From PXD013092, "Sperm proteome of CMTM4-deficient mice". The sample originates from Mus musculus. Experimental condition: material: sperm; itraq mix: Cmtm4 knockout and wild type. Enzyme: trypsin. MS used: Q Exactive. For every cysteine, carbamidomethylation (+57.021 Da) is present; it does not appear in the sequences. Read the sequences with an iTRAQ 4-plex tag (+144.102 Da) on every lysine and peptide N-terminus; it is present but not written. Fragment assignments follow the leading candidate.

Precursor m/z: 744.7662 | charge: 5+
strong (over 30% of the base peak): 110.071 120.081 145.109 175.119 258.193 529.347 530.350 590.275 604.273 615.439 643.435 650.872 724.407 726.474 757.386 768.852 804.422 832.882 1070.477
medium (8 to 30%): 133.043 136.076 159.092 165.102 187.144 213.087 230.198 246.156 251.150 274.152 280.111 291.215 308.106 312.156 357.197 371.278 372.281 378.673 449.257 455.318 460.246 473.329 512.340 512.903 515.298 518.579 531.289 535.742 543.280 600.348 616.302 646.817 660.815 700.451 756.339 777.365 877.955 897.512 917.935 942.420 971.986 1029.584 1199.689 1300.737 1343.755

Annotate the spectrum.
* 175.119 = y1
* 531.289 = y4
* 757.386 = y6
* 1029.584 = y7
* 515.298 = y7^2
* 1199.689 = y9
* 600.348 = y9^2
* 1300.737 = y10
* 650.872 = y10^2
* 724.407 = y11^2
* 804.422 = y12^2
* 877.955 = y13^2
* 971.986 = y15^2
* 274.152 = b1
* 756.339 = b6
* 378.673 = b6^2
* 942.420 = b7
* 1070.477 = b8
* 535.742 = b8^2
* 604.273 = b9^2
* 660.815 = b10^2
* 768.852 = b12^2
* 512.903 = b12^3
* 832.882 = b13^2
* 917.935 = b15^2
* 246.156 = a1
* 251.150 = internal HI
* 280.111 = internal FC-28
* 308.106 = internal FC
* 110.071 = immonium H
* 120.081 = immonium F
* 133.043 = immonium C(cam)
* 159.092 = immonium W
* 145.109 = tag ion

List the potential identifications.
EGSSHNWQHITDQIGMFCFTGLKPEQVER
Conf.: confident, 99%
Alternative assignments: none close

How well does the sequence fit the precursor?
Compared with the calculated m/z (744.7646), the error amounts to +2.2 ppm.

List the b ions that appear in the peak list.
b1, b6, b7, b8, b9, b10, b12, b13 and b15.

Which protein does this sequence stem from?
Aspartate aminotransferase, mitochondrial (Got2, P05202), residues 365 to 393.

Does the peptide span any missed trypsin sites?
Zero.